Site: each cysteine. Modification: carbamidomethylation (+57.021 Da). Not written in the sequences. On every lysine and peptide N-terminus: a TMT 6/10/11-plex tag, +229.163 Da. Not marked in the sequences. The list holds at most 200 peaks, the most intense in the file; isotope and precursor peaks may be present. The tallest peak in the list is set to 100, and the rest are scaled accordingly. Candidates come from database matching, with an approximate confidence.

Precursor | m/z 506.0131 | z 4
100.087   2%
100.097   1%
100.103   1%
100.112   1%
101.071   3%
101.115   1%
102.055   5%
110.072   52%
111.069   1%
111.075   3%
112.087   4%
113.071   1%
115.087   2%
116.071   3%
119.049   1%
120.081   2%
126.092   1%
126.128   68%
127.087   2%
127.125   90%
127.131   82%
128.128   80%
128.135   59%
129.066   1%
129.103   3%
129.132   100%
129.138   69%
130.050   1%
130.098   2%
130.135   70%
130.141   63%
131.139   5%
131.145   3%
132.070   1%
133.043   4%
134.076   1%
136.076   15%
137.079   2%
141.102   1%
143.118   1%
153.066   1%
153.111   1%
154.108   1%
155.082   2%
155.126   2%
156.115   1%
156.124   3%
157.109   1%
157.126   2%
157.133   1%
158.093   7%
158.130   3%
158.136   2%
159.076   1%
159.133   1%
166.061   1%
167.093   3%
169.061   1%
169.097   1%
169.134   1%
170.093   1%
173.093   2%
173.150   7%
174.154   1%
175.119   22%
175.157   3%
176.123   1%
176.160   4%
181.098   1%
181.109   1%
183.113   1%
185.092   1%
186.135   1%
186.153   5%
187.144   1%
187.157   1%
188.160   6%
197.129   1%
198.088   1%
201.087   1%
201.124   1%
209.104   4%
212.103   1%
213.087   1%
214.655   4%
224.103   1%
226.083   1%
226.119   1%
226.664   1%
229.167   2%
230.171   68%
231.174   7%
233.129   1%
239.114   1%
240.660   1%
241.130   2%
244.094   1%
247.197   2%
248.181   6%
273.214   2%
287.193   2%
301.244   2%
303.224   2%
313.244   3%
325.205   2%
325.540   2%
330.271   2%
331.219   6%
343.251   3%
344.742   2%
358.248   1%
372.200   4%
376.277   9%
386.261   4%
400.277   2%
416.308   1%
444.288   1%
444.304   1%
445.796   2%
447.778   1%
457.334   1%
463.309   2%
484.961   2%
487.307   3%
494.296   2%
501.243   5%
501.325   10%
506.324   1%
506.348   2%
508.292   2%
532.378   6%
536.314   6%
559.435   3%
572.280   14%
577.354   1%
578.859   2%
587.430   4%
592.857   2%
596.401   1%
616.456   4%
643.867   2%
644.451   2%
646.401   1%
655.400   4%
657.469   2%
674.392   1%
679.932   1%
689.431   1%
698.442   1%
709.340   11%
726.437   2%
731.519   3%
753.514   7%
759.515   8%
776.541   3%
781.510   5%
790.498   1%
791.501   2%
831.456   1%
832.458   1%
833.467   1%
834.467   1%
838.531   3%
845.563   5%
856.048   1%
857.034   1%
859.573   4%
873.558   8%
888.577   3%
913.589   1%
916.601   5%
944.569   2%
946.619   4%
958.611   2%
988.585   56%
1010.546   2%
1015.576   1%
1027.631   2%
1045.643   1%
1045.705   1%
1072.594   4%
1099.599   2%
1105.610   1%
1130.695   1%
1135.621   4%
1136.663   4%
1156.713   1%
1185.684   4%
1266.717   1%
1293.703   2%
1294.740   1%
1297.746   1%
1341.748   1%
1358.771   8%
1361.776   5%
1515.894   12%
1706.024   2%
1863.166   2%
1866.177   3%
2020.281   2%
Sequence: KTANDM(ox)IHAENM(ox)R [0.99]
Modified residues: oxidation on M6 and oxidation on M12; Chemical formula: C77[13C]8H143N23[15N]2O27S2; Calculated monoisotopic mass: 2020.0236 Da; Matched intensity: 73%; From protein: Moesin (MSN, P26038); Protein positions: 538-550; Protein's organism: Homo sapiens; Observed mass: 2020.023 Da; Residues whose order the peaks leave open: I7-M12
Ion assignments:
175.119	y1 +R
587.430	b1 +K
344.742	b2++ +T
759.515	b3 +A
873.558	b4 +N
988.585	b5 +D
1135.621	b6 +M(ox)
157.109	y1-H2O
158.093	y1-NH3
153.066	y2-NH3++
372.200	y3-CH4SO
501.243	y4-CH4SO
572.280	y5-CH4SO
709.340	y6-CH4SO
559.435	a1
731.519	a3
845.563	a4
102.055	imm(E)
110.072	imm(H)
112.087	imm(R-NH3)
230.171	intact tag
126.128	reporter
127.125	reporter
127.131	reporter
128.128	reporter
128.135	reporter
129.132	reporter
129.138	reporter
130.135	reporter
130.141	reporter
131.139	reporter
131.145	reporter
111.075	imm(H) iso1
176.123	y1 iso1
231.174	intact tag iso1

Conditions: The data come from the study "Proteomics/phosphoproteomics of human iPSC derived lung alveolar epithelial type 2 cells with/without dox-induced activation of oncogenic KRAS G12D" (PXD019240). The sample under study is from Homo sapiens. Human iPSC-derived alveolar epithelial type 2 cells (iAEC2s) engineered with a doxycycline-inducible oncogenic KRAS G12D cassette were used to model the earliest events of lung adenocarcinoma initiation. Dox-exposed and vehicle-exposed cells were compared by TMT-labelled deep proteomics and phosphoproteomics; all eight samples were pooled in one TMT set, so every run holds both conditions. Recorded for this sample: strain: iPSC line with NKX2-1 GFP and SFTPC tdTomato reporters; material: iPSC-derived alveolar epithelial type 2 cells; genotype: doxycycline-inducible KRAS G12D in AAVS1; extract: whole proteome; tmt mix: doxycycline vs vehicle. Enzyme used for proteolysis: trypsin. The instrument was Q Exactive HF-X. Fragment peaks have been charge-reduced to 1+ wherever their charge could be determined.